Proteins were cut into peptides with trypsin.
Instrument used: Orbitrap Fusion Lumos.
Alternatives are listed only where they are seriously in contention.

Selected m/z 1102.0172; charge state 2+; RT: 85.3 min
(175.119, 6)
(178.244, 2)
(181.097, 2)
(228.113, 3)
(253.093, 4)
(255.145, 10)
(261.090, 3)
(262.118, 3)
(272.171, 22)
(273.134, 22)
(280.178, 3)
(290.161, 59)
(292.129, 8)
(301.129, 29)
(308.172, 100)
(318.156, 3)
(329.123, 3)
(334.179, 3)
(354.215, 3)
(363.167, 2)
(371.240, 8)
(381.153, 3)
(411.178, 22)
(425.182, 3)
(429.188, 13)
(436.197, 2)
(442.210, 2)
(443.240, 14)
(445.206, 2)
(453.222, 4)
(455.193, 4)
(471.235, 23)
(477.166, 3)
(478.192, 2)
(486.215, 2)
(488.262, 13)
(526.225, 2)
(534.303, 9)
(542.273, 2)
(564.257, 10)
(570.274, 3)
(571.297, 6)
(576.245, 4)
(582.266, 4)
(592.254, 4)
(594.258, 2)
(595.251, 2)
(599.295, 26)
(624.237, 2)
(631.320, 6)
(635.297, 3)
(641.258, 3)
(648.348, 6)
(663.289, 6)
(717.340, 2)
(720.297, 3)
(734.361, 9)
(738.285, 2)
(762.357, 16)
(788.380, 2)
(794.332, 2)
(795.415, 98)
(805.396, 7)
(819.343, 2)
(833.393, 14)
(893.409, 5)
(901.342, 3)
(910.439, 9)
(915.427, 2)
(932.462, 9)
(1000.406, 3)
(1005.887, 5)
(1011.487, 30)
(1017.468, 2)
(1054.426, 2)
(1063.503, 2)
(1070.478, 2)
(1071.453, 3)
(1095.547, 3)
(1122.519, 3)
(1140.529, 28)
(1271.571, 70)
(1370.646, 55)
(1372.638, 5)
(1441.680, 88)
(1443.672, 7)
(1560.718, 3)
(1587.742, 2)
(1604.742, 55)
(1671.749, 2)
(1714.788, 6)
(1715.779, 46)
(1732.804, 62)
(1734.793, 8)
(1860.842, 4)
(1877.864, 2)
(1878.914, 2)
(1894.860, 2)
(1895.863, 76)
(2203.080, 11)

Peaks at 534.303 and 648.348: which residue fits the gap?
That is a gap of 114.045, so it matches asparagine (N) (residue mass 114.043).

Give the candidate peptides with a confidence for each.
GIHYQYAVMETDFNYVPR
Match confidence: 0.99
Other contenders: none close

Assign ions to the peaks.
y1 at 175.119, y2 at 272.171, y3 at 371.240, y4 at 534.303, y5 at 648.348, y6 at 795.415, y7 at 910.439, y8 at 1011.487, y9 at 1140.529, y10 at 1271.571, y11 at 1370.646, y12 at 1441.680, y13 at 1604.742, y14 at 1732.804, y15 at 1895.863, b3 at 308.172, b4 at 471.235, b5 at 599.295, b6 at 762.357, b7 at 833.393, b8 at 932.462, b9 at 1063.503, y2-17 at 255.145, y3-17 at 354.215, y5-17 at 631.320, y7-17 at 893.409, y9-18 at 1122.519, y14-18 at 1714.788, y14-17 at 1715.779, y15-18 at 1877.864, b3-18 at 290.161, b4-18 at 453.222, b5-17 at 582.266, a3 at 280.178, a4 at 443.240, a5 at 571.297, a6 at 734.361, a7 at 805.396, ME internal at 261.090, FN internal at 262.118, HY-28 internal at 273.134, YQ internal at 292.129, HY internal at 301.129, YAV internal at 334.179, QYA internal at 363.167, FNY internal at 425.182, HYQ internal at 429.188, YQY internal at 455.193, METD internal at 477.166, TDFN internal at 478.192, IHYQ internal at 542.273, HYQY internal at 592.254